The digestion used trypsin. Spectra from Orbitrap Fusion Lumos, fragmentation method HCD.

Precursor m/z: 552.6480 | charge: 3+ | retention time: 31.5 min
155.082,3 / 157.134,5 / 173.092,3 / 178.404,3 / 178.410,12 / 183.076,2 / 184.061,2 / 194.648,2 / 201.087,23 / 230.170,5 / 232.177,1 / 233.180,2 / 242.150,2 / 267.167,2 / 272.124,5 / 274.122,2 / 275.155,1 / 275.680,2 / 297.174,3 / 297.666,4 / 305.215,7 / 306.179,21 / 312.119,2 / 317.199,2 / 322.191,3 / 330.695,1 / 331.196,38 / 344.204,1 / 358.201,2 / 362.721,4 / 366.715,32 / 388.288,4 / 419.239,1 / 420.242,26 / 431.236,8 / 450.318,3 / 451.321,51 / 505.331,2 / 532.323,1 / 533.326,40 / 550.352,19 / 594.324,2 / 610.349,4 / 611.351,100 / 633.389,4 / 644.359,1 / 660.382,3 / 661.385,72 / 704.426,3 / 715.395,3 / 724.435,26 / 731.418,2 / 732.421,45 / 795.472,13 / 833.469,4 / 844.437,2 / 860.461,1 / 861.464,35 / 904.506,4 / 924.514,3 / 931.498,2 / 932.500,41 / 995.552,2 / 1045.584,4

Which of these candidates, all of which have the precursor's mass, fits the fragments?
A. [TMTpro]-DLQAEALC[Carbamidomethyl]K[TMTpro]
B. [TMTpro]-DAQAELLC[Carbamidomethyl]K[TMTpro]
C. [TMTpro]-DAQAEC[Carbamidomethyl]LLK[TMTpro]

[TMTpro]-DLQAEALC[Carbamidomethyl]K[TMTpro], candidate A.

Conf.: very high, 99%
Annotation: 173.092 (AE-CO internal), 183.076 (AE-H2O internal), 201.087 (AE internal), 242.150 (LQ internal), 272.124 (AEA internal), 274.122 (LC[Carbamidomethyl] internal), 297.666 (y2-NH3^2), 305.215 (whole tag), 306.179 (y2^2), 362.721 (y3^2), 420.242 (b1), 451.321 (y1), 505.331 (a2), 533.326 (b2), 594.324 (y2-NH3), 611.351 (y2), 633.389 (a3), 644.359 (b3-NH3), 661.385 (b3), 704.426 (a4), 715.395 (b4-NH3), 724.435 (y3), 732.421 (b4), 795.472 (y4), 833.469 (a5), 844.437 (b5-NH3), 861.464 (b5), 904.506 (a6), 924.514 (y5), 932.500 (b6), 995.552 (y6), 1045.584 (b7)